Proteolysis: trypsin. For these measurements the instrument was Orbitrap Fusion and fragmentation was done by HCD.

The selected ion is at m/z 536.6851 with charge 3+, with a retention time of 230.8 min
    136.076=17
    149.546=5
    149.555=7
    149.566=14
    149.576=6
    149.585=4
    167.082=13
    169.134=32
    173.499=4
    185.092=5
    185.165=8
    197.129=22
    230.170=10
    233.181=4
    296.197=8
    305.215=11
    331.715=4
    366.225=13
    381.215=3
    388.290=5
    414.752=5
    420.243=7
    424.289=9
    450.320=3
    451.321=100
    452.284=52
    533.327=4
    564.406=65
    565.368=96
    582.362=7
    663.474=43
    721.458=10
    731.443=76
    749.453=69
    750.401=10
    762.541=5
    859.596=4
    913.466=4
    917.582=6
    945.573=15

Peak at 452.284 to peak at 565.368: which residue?
Gap 113.084: leucine or isoleucine (L/I), residue mass 113.084.

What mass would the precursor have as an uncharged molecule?
1607.033 Da. Working: subtract the proton mass 1.00728 from the m/z, then multiply by 3.

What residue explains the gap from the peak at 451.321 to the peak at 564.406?
A gap of 113.085 fits leucine or isoleucine (L/I), residue mass 113.084.

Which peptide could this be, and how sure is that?
(+304.21)-FLPSPVVIK(+304.21)
Assignment confidence: 99%

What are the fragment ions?
- int PS-H2O, 167.082
- int PV-CO, 169.134
- int PS, 185.092
- int PV, 197.129
- int PVV, 296.197
- tag ion, 305.215
- int PSPV, 381.215
- a(1), 424.289
- y(1), 451.321
- b(1), 452.284
- y(2), 564.406
- b(2), 565.368
- y(3), 663.474
- a(4), 721.458
- b(4)-H2O, 731.443
- b(4), 749.453
- y(4), 762.541
- y(5), 859.596
- a(6), 917.582
- b(6), 945.573

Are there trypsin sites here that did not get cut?
No, none.

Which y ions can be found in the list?
y1, y2, y3, y4 and y5.